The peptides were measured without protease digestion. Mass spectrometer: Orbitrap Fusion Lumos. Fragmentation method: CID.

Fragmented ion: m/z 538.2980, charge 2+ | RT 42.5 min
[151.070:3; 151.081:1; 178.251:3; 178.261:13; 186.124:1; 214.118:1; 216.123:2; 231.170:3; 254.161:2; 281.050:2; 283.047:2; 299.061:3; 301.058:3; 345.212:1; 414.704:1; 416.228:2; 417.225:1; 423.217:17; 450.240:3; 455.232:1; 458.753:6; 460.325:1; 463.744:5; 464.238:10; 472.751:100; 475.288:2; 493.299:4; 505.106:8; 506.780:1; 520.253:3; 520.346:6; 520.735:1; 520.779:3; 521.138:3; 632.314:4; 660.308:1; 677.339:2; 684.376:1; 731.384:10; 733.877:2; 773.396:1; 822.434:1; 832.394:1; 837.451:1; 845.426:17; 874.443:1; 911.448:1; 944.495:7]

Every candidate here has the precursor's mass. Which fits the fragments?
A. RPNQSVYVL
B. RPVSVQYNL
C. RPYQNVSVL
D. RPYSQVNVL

Final answer: D, RPYSQVNVL.

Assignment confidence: confident
Fragment matches: 231.170 is y2; 345.212 is y3; 822.434 is y7; 254.161 is b2; 417.225 is b3; 632.314 is b5; 731.384 is b6; 845.426 is b7; 423.217 is b7 2+; 944.495 is b8; 472.751 is b8 2+; 414.704 is b7-NH3 2+; 463.744 is b8-H2O 2+; 464.238 is b8-NH3 2+; 186.124 is internal VN-CO; 214.118 is internal VN